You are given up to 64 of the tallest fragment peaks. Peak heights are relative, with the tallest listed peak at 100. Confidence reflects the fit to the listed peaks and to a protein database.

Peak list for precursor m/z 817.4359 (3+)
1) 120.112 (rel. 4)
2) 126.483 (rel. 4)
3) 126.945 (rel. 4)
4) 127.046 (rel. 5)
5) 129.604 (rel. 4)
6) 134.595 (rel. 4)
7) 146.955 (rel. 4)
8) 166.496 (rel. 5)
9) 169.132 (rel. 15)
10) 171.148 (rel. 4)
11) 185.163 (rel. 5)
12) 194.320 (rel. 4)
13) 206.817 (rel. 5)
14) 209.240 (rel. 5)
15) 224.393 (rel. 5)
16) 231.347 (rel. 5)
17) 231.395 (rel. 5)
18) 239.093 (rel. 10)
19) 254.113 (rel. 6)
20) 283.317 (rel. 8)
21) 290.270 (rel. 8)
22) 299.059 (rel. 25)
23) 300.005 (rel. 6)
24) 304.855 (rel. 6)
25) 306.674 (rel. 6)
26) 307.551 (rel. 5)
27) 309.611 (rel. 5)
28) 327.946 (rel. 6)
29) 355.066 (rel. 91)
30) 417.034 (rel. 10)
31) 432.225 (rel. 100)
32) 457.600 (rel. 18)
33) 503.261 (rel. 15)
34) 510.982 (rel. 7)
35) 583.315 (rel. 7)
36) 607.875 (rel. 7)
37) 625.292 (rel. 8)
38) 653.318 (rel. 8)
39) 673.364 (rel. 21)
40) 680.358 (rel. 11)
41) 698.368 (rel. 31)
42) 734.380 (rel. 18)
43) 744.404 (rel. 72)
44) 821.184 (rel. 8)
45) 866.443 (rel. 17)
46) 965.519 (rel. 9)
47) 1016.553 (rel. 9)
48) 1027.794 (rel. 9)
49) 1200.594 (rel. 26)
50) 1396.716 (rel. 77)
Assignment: VVDPSSIVSVAPVGGENVAAVAPGMK
Probability correct: 0.90
Other possibilities: none close
Modifications: none | Share of listed intensity explained: 51% | Bond coverage: 8 of 25 | Measured neutral mass: 2449.286 Da
Annotated peaks:
171.148,a2+
432.225,y4+
503.261,y5+
673.364,y7+
680.358,b7-H2O+
698.368,b7+
734.380,y16++
744.404,y8+
965.519,b10-H2O+
1200.594,y13+
1396.716,y15+

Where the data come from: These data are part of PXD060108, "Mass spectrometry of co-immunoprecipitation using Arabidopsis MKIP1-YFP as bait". Origin (species): Arabidopsis thaliana. Conditions of this sample: strain: Col-0; extract: anti-YFP co-immunoprecipitate. The protease used was trypsin. The instrument was Q Exactive. Where isotope peaks gave a fragment's charge, it was converted to its singly charged m/z.